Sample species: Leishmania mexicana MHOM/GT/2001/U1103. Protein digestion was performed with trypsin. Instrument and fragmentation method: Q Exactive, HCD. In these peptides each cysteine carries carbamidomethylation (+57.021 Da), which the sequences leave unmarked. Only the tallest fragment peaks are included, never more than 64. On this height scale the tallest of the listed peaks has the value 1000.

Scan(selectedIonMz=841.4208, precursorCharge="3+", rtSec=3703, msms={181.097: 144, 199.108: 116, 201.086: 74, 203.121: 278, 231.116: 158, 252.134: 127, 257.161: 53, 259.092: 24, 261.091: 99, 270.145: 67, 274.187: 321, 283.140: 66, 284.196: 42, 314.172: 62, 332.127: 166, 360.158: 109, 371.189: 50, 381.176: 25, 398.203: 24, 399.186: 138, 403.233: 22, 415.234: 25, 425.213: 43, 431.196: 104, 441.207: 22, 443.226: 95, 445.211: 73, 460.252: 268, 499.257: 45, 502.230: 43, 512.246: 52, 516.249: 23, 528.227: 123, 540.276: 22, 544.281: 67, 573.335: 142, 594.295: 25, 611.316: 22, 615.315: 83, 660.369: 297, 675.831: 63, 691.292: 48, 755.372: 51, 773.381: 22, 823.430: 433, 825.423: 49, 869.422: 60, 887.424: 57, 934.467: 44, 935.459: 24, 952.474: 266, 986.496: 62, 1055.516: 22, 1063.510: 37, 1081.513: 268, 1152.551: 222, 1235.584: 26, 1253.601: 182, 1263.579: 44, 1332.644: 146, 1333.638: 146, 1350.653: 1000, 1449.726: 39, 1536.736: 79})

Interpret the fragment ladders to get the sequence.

The 3+ precursor at m/z 841.4208 corresponds to a neutral mass of 2521.241 Da.

Series: y; read from: C-terminus; start: water plus a proton (19.018):
y2 274.187: +255.169 = a gap that may be R + V (this step gives no order)
y3 403.233: +129.046 = E
y4 460.252: +57.019 = G
y5 573.335: +113.083 = L/I
y6 660.369: +87.034 = S
y7 823.430: +163.061 = Y
y8 952.474: +129.044 = E
y9 1081.513: +129.039 = E
y10 1152.551: +71.038 = A
y11 1253.601: +101.050 = T
y12 1350.653: +97.052 = P
y13 1449.726: +99.073 = V
Step from the last y ion to MH+: 1072.52 = unidentified residues

b series (read from the N-terminus; start 1.007, a proton):
b2 231.116: +230.109 = a gap that may be E + T, or M + V (this step gives no order)
b3 360.158: +129.042 = E
b4 431.196: +71.038 = A
b5 544.281: +113.085 = L/I
b6 615.315: +71.034 = A
b8 773.381: +158.066 = a gap that may be A + S, or G + T (this step gives no order)
b9 887.424: +114.043 = N
b10 986.496: +99.072 = V

Across the two ladders, b 986.496 to the complement of y 1449.726: 87.03 = S

Sequence with mass gaps: <gap 230.109>EALA<gap 158.066>NVSVPTAEEYSLGE<gap 255.169>. L is written for L/I.

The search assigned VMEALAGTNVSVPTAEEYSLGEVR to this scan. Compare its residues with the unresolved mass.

VM accounts for the 230.109 gap (calc. 230.109).
GT accounts for the 158.066 gap (calc. 158.069).
VR accounts for the 255.169 gap (calc. 255.170).
Peptide mass: 2521.237 Da (calculated).

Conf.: very strong
Marked peaks:
181.097  internal-PT-H2O
199.108  internal-PT
201.086  internal-EA
203.121  a2
231.116  b2
252.134  internal-PTA-H2O
257.161  y2-NH3
259.092  internal-EE
261.091  internal-ME
270.145  internal-PTA
274.187  y2
314.172  internal-EAL
332.127  internal-MEA
360.158  b3
399.186  internal-PTAE
403.233  y3
431.196  b4
443.226  y4-NH3
445.211  internal-MEAL
460.252  y4
528.227  internal-PTAEE
544.281  b5
573.335  y5
615.315  b6
660.369  y6
675.831  y12²⁺
691.292  internal-PTAEEY
755.372  b8-H2O
773.381  b8
823.430  y7
869.422  b9-H2O
887.424  b9
934.467  y8-H2O
952.474  y8
986.496  b10
1055.516  b11-H2O
1063.510  y9-H2O
1081.513  y9
1152.551  y10
1235.584  y11-H2O
1253.601  y11
1332.644  y12-H2O
1333.638  y12-NH3
1350.653  y12
1449.726  y13